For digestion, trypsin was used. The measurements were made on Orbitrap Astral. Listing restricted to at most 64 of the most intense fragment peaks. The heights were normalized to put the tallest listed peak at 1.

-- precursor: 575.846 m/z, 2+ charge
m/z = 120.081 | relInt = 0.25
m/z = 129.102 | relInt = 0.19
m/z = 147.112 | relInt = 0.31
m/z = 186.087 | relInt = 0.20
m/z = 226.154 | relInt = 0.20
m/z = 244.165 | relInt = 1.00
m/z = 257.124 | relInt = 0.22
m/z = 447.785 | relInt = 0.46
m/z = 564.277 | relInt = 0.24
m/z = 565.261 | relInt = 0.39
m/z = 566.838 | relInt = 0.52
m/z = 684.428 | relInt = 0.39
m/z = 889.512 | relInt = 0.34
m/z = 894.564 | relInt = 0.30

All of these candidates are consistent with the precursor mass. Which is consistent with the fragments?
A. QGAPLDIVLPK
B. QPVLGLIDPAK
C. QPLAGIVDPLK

Final answer: A, QGAPLDIVLPK.

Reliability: 0.99
Peak assignments:
mz,ion
129.102,y1-H2O+
147.112,y1+
186.087,b2+
226.154,y2-H2O+
244.165,y2+
257.124,b3+
447.785,y8++
564.277,b6-H2O+
565.261,b6-NH3+
566.838,precursor-H2O++
684.428,y6+
889.512,b9-H2O+
894.564,y8+